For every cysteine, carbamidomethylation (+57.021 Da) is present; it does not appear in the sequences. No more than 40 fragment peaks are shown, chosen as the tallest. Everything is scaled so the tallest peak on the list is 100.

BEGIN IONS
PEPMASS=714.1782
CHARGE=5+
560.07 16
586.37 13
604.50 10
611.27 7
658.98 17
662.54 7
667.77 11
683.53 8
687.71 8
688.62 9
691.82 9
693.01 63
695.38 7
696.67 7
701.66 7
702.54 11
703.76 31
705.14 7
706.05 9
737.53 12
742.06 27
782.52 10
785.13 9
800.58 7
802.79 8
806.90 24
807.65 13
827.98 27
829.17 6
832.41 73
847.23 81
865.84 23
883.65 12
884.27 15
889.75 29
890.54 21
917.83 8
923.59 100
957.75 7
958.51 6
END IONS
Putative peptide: LETPYPVTQGENQLHFTYLDTTGRPVIVIHK
Confidence: fairly confident
Alternative assignments: n/a
Modified residues: none
Elemental formula: C163H252N42O48
Backbone bonds with an ion: 4 of 30
Precursor neutral mass: 3565.855 Da
Stretches of unproven order: L1-V7, E11-K31
Annotated peaks: 586.37 [b(5)-H2O], 800.58 [b(7)], 827.98 [y(21)+++], 847.23 [y(22)+++], 889.75 [y(23)+++], 923.59 [y(24)+++]

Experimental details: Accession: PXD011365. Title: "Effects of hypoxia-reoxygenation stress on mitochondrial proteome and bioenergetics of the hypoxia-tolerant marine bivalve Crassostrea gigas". Material from Magallana gigas was analysed. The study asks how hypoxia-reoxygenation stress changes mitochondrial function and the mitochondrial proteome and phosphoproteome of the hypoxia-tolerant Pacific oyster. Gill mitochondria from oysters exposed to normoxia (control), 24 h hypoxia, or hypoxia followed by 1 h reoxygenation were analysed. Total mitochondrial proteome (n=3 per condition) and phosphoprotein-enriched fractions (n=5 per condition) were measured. Sample conditions: material: gill mitochondria; extract: phosphoprotein-enriched mitochondrial proteins. The proteins underwent trypsin digestion. Fragment m/z values are accurate only to about 0.5.